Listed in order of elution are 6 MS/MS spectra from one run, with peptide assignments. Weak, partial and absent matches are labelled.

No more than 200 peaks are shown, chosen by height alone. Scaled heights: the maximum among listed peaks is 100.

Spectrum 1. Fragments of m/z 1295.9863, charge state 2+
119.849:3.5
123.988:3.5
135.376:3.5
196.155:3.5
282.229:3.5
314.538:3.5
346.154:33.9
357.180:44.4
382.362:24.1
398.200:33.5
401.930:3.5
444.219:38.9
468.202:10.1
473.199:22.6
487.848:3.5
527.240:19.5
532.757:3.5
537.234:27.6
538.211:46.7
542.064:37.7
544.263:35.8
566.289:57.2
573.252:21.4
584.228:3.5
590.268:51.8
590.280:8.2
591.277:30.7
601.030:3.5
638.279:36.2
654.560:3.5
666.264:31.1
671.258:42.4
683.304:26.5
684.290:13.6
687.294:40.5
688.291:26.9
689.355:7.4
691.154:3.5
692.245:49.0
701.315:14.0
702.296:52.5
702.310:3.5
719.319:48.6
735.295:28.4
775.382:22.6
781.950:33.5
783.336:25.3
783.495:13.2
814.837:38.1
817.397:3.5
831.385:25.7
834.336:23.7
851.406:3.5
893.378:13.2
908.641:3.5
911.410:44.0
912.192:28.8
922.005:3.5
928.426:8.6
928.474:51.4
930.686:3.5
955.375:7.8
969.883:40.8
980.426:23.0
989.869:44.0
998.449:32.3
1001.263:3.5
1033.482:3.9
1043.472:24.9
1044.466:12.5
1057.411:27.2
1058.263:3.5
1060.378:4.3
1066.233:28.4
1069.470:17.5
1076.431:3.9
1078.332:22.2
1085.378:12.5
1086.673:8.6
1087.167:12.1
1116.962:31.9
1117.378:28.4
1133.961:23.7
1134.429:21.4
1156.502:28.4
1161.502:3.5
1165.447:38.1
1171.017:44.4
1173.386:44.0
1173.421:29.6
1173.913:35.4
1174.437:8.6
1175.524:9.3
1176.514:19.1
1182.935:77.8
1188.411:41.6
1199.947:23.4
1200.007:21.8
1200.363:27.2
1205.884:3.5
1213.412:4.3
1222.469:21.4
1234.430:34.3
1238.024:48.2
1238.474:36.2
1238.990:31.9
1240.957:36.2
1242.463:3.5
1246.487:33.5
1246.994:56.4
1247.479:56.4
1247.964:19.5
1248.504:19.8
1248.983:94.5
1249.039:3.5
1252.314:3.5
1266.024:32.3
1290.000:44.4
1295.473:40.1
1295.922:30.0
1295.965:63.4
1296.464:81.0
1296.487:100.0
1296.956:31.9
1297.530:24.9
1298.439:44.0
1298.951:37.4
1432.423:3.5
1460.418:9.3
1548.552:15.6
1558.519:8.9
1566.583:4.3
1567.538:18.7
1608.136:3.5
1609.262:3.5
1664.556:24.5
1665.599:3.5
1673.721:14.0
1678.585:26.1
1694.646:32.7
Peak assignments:
* 590.280 = y5
* 719.319 = y6 +E
* 834.336 = y7 +D
* 1173.386 = y10 +GS[Phospho]D
* 1060.378 = y18^2+
* 357.180 = b3 +LDQ
* 573.252 = b5 +DT
* 701.315 = b6 +Q
* 928.426 = b8 +VQ
* 1043.472 = b9 +D
* 702.296 = y6-17
* 1173.421 = y20-17^2+
* 683.304 = b6-18
* 684.290 = b6-17
* 783.336 = b7-17
* 911.410 = b8-17
* 1156.502 = b10-18
* 1246.994 = prec-98^2+
* 1173.913 = y20-17^2+ iso1
Top hit: LDQDTQVQDMDEGS[Phospho]DDEEEGQK
Conf.: 65%
Observed mass: 2589.958 Da

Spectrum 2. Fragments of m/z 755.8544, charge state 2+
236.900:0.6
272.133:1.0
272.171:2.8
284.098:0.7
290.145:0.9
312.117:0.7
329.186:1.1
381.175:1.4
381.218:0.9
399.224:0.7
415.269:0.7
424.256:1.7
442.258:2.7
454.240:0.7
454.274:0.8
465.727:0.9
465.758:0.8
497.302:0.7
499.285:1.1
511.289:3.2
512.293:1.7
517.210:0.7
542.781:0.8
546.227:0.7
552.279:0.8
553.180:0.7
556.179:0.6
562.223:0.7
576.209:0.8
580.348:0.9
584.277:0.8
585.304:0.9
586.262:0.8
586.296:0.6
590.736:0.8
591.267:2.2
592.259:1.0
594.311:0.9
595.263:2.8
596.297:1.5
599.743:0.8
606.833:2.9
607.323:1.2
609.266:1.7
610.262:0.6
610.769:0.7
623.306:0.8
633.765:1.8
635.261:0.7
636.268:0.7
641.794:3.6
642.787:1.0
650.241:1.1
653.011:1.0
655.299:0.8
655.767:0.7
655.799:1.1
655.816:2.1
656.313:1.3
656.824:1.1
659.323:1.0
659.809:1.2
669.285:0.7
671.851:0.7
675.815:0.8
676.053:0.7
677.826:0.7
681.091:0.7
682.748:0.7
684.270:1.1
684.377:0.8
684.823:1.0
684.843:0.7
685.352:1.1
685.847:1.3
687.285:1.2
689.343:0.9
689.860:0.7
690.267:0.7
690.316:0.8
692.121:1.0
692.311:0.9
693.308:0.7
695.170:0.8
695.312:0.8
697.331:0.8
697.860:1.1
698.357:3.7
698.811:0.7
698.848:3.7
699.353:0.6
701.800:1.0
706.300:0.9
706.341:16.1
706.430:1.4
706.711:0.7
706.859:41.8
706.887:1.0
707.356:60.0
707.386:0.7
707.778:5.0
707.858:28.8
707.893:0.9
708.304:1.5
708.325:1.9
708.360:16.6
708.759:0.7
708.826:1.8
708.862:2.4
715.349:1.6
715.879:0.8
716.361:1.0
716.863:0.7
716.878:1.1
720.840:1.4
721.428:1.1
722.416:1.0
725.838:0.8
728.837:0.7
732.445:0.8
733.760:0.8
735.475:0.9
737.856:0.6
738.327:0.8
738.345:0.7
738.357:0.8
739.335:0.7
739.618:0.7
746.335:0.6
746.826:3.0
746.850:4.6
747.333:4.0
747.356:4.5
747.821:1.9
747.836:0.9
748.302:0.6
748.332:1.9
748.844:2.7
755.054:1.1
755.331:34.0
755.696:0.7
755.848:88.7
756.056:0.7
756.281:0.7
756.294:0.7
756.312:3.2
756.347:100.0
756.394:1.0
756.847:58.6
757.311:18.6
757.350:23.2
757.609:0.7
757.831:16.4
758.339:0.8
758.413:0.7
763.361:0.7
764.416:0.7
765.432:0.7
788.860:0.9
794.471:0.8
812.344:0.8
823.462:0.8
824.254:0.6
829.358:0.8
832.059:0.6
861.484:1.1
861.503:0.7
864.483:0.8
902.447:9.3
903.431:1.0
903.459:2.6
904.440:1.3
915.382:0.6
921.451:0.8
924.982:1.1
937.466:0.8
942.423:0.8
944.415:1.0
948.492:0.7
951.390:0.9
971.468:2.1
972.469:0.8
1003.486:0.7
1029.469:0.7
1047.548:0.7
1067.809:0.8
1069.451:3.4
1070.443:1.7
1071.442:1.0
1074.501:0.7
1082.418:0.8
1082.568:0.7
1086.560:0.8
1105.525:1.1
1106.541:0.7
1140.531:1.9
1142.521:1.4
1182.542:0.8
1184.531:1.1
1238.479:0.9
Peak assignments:
* 591.267 = y5
* 692.311 = y6 +T
* 902.447 = y8 +PL
* 1069.451 = y9 +S[Phospho]
* 1182.542 = y10 +L
* 655.816 = y11^2+ +K
* 329.186 = b3 +AEK
* 442.258 = b4 +L
* 609.266 = b5 +S[Phospho]
* 1105.525 = b10
* 517.210 = y4-17
* 971.468 = y9-98
* 542.781 = y10-98^2+
* 606.833 = y11-98^2+
* 424.256 = b4-18
* 511.289 = b5-98
* 721.428 = b7-98
* 903.431 = b8-17
* 659.809 = b12-18^2+
* 706.859 = prec-98^2+
* 746.850 = prec-18^2+
* 747.333 = prec-17^2+
* 512.293 = b5-98 iso1
* 656.313 = y11^2+ iso1
* 707.356 = prec-98^2+ iso1
* 707.858 = prec-98^2+ iso2
* 747.356 = prec-18^2+ iso1
* 747.836 = prec-17^2+ iso1
* 972.469 = y9-98 iso1
Top hit: AEKLS[Phospho]PLTGQAC[Carbamidomethyl]R
Conf.: 99%
Theoretical neutral mass: 1509.7011 Da
Intensity explained: 26%
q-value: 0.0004
Observed mass: 1509.694 Da
Peptide ends: one end was not made by the enzyme
Order not shown by the fragments: A1-E2, P6-L7, G9-Q10, A11-R13

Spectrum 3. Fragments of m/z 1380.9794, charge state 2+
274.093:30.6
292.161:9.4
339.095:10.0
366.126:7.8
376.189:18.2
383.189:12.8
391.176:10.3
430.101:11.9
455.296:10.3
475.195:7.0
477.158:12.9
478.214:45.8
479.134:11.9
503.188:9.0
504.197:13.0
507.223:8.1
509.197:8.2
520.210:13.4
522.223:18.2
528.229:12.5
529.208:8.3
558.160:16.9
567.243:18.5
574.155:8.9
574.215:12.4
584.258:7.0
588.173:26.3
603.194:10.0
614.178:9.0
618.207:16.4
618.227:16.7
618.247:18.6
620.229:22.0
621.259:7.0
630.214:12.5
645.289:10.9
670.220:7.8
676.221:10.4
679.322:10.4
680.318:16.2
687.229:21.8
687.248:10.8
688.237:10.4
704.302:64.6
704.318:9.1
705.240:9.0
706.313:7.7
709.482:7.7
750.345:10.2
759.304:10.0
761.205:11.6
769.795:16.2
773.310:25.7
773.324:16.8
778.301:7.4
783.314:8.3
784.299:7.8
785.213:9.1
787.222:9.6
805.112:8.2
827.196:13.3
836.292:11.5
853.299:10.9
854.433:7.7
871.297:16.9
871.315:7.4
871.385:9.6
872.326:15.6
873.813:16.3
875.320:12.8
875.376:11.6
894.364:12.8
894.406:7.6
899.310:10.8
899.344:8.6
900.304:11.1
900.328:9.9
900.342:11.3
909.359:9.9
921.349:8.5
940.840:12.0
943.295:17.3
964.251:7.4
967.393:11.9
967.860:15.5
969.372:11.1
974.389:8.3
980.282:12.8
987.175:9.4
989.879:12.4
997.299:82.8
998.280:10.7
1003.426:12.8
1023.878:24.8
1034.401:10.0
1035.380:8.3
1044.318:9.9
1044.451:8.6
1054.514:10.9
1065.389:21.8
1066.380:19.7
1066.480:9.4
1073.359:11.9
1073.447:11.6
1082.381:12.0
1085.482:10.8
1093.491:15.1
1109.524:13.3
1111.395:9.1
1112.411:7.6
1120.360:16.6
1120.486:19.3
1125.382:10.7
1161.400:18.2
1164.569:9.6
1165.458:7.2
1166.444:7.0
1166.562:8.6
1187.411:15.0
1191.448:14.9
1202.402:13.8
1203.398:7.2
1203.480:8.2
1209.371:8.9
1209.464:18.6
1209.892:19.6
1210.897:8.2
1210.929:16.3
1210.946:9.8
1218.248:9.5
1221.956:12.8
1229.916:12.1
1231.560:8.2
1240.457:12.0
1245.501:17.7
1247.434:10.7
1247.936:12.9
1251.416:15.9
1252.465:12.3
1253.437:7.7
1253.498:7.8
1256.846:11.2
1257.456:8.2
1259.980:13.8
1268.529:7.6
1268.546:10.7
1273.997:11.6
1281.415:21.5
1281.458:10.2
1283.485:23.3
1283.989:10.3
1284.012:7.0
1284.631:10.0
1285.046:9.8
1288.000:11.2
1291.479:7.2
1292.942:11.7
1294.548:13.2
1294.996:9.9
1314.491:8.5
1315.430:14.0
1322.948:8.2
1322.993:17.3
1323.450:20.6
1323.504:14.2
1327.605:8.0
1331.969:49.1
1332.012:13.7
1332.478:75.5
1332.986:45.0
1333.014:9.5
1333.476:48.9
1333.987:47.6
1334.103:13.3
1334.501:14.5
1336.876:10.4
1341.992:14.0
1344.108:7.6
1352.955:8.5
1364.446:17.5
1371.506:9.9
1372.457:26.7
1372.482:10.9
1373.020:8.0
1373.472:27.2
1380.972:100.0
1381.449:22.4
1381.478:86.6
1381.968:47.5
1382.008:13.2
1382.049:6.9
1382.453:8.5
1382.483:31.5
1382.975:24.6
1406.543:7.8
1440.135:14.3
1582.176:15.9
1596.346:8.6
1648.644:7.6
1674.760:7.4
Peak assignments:
* 391.176 = y3 +EDK
* 478.214 = y4 +S
* 704.302 = y6 +PE
* 871.297 = y7 +S[Phospho]
* 1065.389 = y9 +GH
* 1209.892 = y21^2+
* 503.188 = b5
* 618.227 = b6 +D
* 705.240 = b7 +S
* 773.324 = y7-98
* 853.299 = y7-18
* 967.393 = y9-98
* 1066.480 = y10-98
* 873.813 = y16-98^2+
* 1229.916 = y22-17^2+
* 687.248 = b7-18
* 784.299 = b8-18
* 899.310 = b9-18
* 900.304 = b9-17
* 1111.395 = b11-18
* 475.195 = a5
* 1331.969 = prec-98^2+
* 1372.457 = prec-17^2+
* 1380.972 = prec^2+
* 1332.478 = prec-98^2+ iso1
* 1332.986 = prec-98^2+ iso2
* 1381.478 = prec^2+ iso1
* 1381.968 = prec^2+ iso2
Top hit: GLN[Deamidated]GC[Carbamidomethyl]DSPDPDADDS[Phospho]VGHS[Phospho]PESEDK
Conf.: 75%
Observed mass: 2759.944 Da

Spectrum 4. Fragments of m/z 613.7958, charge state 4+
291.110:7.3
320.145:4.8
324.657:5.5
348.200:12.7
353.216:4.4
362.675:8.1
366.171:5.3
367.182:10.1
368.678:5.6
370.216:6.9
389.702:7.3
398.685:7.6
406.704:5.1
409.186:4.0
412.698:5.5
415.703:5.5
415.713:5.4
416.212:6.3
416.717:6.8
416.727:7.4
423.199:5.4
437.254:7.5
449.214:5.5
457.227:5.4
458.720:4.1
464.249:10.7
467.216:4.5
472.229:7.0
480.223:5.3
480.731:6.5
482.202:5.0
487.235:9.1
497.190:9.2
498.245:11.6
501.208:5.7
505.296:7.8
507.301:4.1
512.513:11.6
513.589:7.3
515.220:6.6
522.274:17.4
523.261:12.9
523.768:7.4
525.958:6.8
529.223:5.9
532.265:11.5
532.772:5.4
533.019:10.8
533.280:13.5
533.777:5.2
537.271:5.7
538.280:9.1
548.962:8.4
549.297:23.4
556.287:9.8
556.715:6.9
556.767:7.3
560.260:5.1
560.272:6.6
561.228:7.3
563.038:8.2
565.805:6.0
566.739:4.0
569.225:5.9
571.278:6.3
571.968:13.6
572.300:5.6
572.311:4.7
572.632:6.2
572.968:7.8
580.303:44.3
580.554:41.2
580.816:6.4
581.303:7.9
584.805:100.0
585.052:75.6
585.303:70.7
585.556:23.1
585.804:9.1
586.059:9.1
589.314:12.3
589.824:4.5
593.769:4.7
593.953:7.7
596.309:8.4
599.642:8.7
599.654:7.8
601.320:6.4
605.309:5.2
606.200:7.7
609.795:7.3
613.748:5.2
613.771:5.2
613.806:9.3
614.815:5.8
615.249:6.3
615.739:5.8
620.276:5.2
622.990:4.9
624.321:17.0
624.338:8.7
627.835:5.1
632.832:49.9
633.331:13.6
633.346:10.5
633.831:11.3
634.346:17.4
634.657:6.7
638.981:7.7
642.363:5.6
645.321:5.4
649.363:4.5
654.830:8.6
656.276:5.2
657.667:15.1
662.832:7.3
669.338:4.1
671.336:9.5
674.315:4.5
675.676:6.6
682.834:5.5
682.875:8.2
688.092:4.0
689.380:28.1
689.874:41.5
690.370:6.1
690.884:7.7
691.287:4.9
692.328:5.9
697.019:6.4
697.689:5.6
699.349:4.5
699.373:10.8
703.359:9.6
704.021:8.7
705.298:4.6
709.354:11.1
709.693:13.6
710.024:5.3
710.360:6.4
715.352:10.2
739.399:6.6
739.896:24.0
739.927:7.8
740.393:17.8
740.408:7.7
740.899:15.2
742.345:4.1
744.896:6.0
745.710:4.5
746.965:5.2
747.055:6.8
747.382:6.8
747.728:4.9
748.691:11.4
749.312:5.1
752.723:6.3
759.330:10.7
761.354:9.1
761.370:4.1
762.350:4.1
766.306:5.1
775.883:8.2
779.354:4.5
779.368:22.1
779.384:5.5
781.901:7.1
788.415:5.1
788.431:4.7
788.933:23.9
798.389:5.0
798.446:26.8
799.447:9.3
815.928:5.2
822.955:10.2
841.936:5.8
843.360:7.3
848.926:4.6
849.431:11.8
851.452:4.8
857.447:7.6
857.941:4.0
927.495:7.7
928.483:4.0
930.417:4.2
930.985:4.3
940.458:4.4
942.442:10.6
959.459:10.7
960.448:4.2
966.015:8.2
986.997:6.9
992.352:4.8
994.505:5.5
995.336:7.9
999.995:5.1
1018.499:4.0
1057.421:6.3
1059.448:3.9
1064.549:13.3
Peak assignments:
* 505.296 = y5
* 642.363 = y6 +H
* 699.373 = y7 +G
* 798.446 = y8 +V
* 927.495 = y9 +E
* 464.249 = y9^2+
* 1064.549 = y10 +H
* 589.314 = y11^2+ +I
* 632.832 = y12^2+ +S
* 689.380 = y13^2+ +I
* 739.896 = y14^2+ +T
* 788.431 = y15^2+ +P
* 525.958 = y15^3+
* 348.200 = b3 +PIH
* 522.274 = b5 +SS
* 624.338 = y6-18
* 580.303 = y11-18^2+
* 580.816 = y11-17^2+
* 624.321 = y12-17^2+
* 822.955 = y16-98^2+
* 605.309 = b6-18
* 692.328 = b7-18
* 779.368 = b8-98
* 1057.421 = b10-18
* 529.223 = b10-18^2+
* 423.199 = int(HEVG)
* 649.363 = int(PTISIH)
* 633.331 = y12^2+ iso1
* 633.831 = y12^2+ iso2
* 740.393 = y14^2+ iso1
* 740.899 = y14^2+ iso2
* 799.447 = y8 iso1
Top hit: PIHSSTSS[Phospho]PTISIHEVGHTGVTK
Conf.: 40%
Close rivals: PIHSSTS[Phospho]SPTISIHEVGHTGVTK (25%); PIHSST[Phospho]SSPTISIHEVGHTGVTK (15%); PIHS[Phospho]STSSPTISIHEVGHTGVTK (10%)
Observed mass: 2451.154 Da

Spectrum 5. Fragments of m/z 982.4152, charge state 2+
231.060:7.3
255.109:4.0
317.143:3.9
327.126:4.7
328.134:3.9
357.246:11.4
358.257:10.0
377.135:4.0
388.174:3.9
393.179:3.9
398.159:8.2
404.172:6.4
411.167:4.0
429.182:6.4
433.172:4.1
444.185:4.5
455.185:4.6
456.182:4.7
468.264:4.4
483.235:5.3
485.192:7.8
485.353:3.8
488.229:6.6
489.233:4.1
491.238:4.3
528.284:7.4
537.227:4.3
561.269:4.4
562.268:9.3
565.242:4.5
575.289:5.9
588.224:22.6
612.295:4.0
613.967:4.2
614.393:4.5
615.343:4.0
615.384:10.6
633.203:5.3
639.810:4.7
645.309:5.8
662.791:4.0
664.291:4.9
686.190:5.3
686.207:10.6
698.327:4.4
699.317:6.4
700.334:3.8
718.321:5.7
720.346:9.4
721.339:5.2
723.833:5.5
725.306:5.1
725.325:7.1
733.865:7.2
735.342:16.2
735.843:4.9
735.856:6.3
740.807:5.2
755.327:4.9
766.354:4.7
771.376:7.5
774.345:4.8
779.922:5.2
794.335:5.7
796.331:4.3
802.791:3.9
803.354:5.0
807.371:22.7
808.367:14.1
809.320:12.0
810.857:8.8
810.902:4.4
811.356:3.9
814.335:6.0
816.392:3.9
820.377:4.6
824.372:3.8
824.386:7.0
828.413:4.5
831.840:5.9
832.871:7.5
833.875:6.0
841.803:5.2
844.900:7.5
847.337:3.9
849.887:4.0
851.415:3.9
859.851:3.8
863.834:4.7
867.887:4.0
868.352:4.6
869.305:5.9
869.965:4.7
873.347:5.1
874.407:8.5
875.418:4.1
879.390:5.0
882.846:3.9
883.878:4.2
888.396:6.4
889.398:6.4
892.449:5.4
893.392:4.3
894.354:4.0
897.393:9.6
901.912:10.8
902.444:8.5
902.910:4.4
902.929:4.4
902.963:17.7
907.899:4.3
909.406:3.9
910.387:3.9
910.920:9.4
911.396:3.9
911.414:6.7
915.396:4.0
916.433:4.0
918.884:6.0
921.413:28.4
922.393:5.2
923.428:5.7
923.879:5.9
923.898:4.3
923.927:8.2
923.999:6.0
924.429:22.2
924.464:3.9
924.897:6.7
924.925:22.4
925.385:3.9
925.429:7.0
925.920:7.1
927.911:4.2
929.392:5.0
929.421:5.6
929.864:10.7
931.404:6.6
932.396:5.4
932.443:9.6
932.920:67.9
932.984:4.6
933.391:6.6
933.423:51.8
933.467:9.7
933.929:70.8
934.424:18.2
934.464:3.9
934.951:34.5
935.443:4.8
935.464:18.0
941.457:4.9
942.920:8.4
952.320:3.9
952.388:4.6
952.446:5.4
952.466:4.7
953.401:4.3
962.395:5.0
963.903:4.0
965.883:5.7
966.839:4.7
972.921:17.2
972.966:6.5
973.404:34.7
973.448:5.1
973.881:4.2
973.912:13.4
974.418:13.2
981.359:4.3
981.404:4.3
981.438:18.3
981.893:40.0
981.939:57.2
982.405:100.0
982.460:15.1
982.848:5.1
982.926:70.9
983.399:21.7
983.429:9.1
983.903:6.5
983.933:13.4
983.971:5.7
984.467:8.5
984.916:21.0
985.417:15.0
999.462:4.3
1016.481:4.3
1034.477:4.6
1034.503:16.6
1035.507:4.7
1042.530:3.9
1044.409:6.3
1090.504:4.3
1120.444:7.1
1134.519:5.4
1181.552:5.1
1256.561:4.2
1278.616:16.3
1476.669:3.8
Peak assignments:
* 562.268 = y4
* 720.346 = y6 +GT
* 807.371 = y7 +S
* 921.413 = y8 +N
* 1034.503 = y9 +L
* 1181.552 = y10 +F
* 1278.616 = y11 +P
* 639.810 = y11^2+
* 317.143 = b3 +TTN
* 404.172 = b4 +S
* 686.207 = b6 +S[Phospho]D
* 645.309 = y5-18
* 1016.481 = y9-18
* 588.224 = b6-98
* 973.404 = prec-18^2+
* 973.881 = prec-17^2+
* 982.405 = prec^2+
* 808.367 = y7 iso1
* 973.912 = prec-18^2+ iso1
* 974.418 = prec-18^2+ iso2
* 1035.507 = y9 iso1
Top hit: TTNSS[Phospho]DPFLNSGTYHSR
Conf.: 50%
Close rivals: T[Phospho]TNSSDPFLNSGTYHSR (30%); TTNS[Phospho]SDPFLNSGTYHSR (10%); TT[Phospho]NSSDPFLNSGTYHSR (5%)
Observed mass: 1962.816 Da

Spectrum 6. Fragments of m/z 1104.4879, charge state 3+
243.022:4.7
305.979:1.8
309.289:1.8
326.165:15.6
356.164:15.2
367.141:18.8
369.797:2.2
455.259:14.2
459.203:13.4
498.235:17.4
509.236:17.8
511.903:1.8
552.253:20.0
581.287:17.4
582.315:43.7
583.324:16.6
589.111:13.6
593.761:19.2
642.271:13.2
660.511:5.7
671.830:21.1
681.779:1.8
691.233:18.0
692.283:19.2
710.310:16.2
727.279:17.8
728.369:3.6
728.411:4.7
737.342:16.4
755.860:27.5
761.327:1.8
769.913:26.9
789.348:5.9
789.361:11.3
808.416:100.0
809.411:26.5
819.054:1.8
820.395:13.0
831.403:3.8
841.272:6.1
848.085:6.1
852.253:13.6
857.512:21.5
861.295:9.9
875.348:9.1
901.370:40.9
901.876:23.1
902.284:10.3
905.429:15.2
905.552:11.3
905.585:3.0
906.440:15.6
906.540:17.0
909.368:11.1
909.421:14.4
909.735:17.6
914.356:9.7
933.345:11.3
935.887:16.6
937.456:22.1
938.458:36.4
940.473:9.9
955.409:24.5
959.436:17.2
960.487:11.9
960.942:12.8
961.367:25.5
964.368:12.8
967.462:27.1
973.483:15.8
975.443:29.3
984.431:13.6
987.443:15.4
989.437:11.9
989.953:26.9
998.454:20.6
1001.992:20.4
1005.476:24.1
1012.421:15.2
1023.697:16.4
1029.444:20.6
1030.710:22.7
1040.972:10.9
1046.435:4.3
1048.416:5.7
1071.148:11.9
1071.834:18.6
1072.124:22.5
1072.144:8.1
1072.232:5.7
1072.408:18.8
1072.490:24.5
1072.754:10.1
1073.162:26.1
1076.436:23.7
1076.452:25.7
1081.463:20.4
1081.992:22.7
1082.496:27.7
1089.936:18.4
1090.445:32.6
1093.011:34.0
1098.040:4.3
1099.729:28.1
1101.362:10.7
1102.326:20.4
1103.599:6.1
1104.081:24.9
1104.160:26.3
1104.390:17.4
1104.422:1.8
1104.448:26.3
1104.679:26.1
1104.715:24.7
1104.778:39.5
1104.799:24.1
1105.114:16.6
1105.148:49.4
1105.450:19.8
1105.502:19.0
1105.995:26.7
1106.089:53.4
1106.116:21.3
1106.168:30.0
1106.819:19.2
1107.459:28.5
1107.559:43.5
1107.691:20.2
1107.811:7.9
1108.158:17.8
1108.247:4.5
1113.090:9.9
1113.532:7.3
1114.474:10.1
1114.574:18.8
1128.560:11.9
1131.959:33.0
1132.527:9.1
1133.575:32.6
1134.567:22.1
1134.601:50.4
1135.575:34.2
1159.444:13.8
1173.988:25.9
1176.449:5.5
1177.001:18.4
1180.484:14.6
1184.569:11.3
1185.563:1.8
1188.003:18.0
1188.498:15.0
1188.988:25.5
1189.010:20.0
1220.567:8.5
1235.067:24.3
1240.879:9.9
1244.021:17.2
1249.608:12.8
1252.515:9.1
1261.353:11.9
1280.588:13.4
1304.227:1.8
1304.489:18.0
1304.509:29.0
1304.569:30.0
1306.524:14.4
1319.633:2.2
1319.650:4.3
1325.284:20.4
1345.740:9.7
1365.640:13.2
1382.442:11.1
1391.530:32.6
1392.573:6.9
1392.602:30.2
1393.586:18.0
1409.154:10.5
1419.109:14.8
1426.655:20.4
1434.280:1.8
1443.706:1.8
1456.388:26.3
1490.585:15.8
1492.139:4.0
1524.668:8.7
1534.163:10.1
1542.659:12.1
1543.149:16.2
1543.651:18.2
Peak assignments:
* 582.315 = y6
* 808.416 = y8 +PE
* 937.456 = y9 +E
* 1133.575 = y11 +PV
* 989.437 = y28^3+
* 459.203 = b4
* 961.367 = b9
* 1176.449 = b11 +SQ
* 1304.509 = b12 +Q
* 1391.530 = b13 +S
* 642.271 = b6-18
* 1159.444 = b11-17
* 1071.834 = prec-98^3+
Top hit: SEELSNEGDSQQSPGQQS[Phospho]PLPVEPEQGPAPL
Conf.: 85%
Theoretical neutral mass: 3310.4515 Da
Intensity explained: 11%
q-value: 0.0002
Observed mass: 3310.442 Da
Peptide ends: one end was not made by the enzyme
Order not shown by the fragments: S1-E3, S5-D9, S10-Q11, P14-L20, P21-V22, P24-E25, Q26-L31

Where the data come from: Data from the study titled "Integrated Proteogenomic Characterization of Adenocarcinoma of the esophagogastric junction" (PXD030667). This sample is of Homo sapiens origin. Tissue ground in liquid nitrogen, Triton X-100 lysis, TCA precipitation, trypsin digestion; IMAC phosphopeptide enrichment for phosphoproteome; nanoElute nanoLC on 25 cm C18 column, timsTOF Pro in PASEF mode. The digesting enzyme was trypsin.